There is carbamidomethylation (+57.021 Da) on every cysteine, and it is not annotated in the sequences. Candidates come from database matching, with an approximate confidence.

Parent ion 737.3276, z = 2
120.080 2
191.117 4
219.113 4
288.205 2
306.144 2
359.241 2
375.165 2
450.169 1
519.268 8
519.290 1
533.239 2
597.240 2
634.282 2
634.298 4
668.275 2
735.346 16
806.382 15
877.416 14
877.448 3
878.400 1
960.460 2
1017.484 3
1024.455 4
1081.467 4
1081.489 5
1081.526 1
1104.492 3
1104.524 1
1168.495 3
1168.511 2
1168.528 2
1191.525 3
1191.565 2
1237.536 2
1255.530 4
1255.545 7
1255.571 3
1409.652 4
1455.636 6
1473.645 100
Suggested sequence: AFSSGM(+15.99)AATDCALR, very strong
Chemical formula: C59H96N18O22S2; Monoisotopic mass: 1472.6388 Da; Mass error: +1.3 ppm; Explained intensity: 81%; Cleavages seen: 11 of 13; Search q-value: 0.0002; Measured neutral mass: 1472.641 Da
Fragment annotation: 120.08 imm. F, 191.12 a_2, 219.11 b_2, 288.21 y_2, 306.14 b_3, 359.24 y_3, 375.17 b_4-H2O, 519.27 y_4, 533.24 b_6-CH4SO, 597.24 b_6, 634.30 y_5, 668.28 b_7, 735.35 y_6, 806.38 y_7, 877.42 y_8, 960.46 y_9-CH4SO, 1017.48 y_10-CH4SO, 1024.46 y_9, 1081.47 y_10, 1168.51 y_11, 1237.54 y_12-H2O, 1255.55 y_12, 1473.65 parent

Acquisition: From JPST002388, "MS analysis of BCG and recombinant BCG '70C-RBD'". The sample: organism: Mycobacterium bovis BCG; medium: Sauton medium; extract: SDS-PAGE gel band, in-gel trypsin digest. Proteins were digested with trypsin. The mass spectrometer was TripleTOF 5600.